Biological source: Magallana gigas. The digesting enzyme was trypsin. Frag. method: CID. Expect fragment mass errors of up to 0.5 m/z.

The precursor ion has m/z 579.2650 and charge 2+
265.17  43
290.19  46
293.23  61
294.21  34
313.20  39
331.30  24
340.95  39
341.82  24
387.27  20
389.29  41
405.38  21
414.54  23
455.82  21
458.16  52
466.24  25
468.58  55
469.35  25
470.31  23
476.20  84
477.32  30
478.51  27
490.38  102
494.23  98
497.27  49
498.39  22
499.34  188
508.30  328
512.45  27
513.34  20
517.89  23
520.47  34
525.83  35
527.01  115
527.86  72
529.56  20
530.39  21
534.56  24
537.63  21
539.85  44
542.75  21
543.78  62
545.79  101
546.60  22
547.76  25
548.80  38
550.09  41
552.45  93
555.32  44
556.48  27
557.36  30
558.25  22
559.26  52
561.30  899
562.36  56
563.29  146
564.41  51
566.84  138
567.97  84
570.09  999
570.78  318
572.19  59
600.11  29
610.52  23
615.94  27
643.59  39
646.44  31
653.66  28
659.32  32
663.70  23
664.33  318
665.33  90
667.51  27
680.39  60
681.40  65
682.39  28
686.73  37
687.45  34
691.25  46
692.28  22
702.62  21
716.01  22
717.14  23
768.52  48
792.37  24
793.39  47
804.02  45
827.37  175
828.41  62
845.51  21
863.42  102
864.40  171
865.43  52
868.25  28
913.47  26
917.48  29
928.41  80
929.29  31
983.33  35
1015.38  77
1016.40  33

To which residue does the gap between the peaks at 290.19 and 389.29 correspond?
The gap equals 99.10 and corresponds to valine (V), which has a residue mass of 99.07.

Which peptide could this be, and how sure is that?
1. AASTYTC(pam)VDR	0.90

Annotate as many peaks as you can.
290.19,y2
313.20,b4-18
389.29,y3
476.20,b5-18
477.32,b5-18 13C
494.23,b5
499.34,y8-18^2
508.30,y8^2
563.29,y4
564.41,y4 13C
570.09,precursor-18^2
664.33,y5
665.33,y5 13C
827.37,y6
828.41,y6 13C
928.41,y7
929.29,y7 13C
983.33,b9

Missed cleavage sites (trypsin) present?
It has none.

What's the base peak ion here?
The ion precursor-18^2 accounts for m/z 570.09: the whole peptide after loss of water.